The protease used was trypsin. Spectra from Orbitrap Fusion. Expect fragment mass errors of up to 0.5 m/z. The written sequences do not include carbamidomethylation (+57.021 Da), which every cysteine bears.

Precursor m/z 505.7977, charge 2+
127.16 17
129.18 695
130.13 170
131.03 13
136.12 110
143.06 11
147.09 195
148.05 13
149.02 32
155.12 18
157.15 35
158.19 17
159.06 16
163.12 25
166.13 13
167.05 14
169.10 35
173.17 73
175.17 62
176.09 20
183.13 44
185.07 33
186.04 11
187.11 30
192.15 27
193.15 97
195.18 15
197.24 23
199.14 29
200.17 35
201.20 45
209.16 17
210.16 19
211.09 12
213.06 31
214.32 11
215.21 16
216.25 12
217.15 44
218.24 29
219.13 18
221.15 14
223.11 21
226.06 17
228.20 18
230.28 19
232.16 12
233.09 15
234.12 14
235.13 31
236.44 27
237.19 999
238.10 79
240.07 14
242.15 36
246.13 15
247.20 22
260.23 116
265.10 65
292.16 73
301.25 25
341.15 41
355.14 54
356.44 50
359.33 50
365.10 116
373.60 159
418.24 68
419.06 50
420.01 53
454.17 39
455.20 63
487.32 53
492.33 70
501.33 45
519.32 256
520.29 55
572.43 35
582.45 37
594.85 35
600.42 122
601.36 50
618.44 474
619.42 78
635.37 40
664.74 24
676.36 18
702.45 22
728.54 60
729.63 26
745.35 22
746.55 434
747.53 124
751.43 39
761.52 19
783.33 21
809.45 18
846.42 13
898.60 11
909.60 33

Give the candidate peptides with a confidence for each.
TYKVTGTIK
Match confidence: secure
Other contenders: none in contention

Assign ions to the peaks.
y1-H2O 129.18, immonium Y 136.12, y1 147.09, a2 237.19, b2-H2O 247.20, y2 260.23, b2 265.10, a3 or y7-H2O++ 365.10, y7++ 373.60, y4 418.24, b4 492.33, y5-H2O 501.33, y5 519.32, y5 M+1 520.29, y6-H2O 600.42, y6 618.44, y6 M+1 619.42, y7-H2O 728.54, y7-H2O M+1 729.63, y7 746.55, y7 M+1 747.53, b7 751.43, y8 909.60

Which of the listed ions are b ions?
b2, b4 and b7.

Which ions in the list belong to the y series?
y1, y2, y4, y5, y6, y7 and y8.